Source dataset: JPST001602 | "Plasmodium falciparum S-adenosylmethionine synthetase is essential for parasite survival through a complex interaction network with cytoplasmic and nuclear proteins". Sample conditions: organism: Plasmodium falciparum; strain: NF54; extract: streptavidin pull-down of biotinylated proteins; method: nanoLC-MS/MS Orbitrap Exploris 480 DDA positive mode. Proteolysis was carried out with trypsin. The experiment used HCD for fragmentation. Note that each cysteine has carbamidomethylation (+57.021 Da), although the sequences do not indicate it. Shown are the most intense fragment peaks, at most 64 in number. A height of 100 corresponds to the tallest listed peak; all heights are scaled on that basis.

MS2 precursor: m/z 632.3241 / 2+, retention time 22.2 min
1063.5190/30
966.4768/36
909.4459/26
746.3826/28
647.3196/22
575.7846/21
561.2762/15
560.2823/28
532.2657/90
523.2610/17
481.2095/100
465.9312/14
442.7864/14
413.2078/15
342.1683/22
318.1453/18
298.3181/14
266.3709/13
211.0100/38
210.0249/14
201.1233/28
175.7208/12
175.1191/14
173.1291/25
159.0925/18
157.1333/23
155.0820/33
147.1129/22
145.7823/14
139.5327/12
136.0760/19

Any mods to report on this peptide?
Modifications to report: none.

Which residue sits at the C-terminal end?
Lysine, K.

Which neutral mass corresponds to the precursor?
(m/z − 1.00728) × 2 = 1262.634 Da.

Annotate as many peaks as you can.
147.1129: y1
560.2823: y4
647.3196: y5
746.3826: y6
909.4459: y7
966.4768: y8
1063.5190: y9
532.2657: y9^2
575.7846: y10^2
201.1233: b2
523.2610: y9-H2O^2
173.1291: a2
155.0820: internal-PG
318.1453: internal-PGY
136.0760: imm. Y

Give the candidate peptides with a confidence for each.
ISPGYVSFHEK
P(correct): 99%

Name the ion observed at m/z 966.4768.
m/z 966.4768 represents y8, namely the last 8 residues (GYVSFHEK), charge 1+.